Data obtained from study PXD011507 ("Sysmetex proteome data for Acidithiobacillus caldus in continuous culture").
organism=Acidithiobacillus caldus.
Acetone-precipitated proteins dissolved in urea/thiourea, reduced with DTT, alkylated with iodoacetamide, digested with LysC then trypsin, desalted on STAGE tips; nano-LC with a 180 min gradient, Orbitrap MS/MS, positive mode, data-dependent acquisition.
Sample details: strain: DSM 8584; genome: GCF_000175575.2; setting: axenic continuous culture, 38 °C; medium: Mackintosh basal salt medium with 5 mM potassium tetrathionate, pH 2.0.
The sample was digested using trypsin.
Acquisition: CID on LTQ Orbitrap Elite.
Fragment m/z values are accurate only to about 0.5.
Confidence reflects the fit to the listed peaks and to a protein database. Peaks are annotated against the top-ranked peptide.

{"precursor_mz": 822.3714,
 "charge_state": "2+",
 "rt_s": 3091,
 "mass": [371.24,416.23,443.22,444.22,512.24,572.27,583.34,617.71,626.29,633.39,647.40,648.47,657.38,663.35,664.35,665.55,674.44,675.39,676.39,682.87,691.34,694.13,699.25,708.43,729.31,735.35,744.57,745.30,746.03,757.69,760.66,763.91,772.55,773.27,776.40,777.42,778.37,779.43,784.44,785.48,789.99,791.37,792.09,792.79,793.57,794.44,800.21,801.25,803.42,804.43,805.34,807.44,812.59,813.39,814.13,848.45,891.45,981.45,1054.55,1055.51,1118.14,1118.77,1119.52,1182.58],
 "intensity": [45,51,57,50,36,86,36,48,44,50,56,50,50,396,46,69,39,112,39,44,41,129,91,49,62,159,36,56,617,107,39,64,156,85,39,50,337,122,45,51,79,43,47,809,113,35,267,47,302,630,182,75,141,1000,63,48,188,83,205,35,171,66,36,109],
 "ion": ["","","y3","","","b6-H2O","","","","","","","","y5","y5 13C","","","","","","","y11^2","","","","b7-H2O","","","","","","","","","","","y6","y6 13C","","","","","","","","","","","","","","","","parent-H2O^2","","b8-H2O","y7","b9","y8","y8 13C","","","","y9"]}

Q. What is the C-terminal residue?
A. R, that is, arginine.

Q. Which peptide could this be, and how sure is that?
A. EGAGFQYLDGYMHR 0.99

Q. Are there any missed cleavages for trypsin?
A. There are none.

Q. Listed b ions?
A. b9.

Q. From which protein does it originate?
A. Porin (BAE27_10555, A0A1E7YSB3), residues 300 to 313.